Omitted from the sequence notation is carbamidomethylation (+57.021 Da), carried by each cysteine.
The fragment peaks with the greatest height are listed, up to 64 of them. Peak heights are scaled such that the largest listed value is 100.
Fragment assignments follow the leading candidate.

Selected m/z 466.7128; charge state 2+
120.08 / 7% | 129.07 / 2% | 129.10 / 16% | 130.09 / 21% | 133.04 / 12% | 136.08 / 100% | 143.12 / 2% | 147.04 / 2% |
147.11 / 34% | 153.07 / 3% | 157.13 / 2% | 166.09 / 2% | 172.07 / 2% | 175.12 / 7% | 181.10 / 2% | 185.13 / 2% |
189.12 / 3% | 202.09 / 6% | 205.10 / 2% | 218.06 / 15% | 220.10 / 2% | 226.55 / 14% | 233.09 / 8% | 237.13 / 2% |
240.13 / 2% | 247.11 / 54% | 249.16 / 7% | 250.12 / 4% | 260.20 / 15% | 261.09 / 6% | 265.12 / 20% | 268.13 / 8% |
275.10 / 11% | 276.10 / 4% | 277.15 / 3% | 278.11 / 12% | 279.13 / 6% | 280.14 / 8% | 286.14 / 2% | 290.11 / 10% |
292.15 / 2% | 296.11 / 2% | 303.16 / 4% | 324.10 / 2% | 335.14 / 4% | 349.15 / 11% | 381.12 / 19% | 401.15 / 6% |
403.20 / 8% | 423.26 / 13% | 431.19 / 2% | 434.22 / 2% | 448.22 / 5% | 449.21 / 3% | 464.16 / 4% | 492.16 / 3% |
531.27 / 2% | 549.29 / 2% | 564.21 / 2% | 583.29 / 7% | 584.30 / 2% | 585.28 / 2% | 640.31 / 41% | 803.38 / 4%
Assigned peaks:
y1-H2O	129.10
y1-NH3	130.09
C(cam) immonium	133.04
Y immonium	136.08
y1	147.11
internal GC	218.06
internal YI-CO	249.16
y2	260.20
a2	265.12
b2-H2O	275.10
internal YI	277.15
y4^2+	292.15
internal CY-CO	296.11
internal CY	324.10
internal YGC	381.12
y3	423.26
b4-H2O	492.16
y4	583.29
y5	640.31
y6	803.38
Top candidate: EYGCYIK - confident, 99%
Modified residues: only the fixed ones | Elemental formula: C42H61N9O13S | Calculated mass: 931.4110 Da | Share of listed intensity explained: 59% | Bond coverage: 6 of 6 | Protein match: Iron-only hydrogenase system regulator (CBS1_09575, A0ABX5QU34) | Position in protein: 31-37 | Organism: Fervidobacterium changbaicum

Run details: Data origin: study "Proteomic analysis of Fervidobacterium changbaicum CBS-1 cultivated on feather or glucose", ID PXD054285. Species: Fervidobacterium changbaicum. Comparative shotgun proteomics of the thermophilic bacterium Fervidobacterium changbaicum CBS-1 grown anaerobically on chicken feather or glucose as sole carbon source. Cellular proteome and exoproteome were analysed to find enzymes involved in feather keratin degradation. Recorded for this sample: strain: CBS-1; genome: CP026721. Digestion protease: trypsin. Acquired on Orbitrap Exploris 480.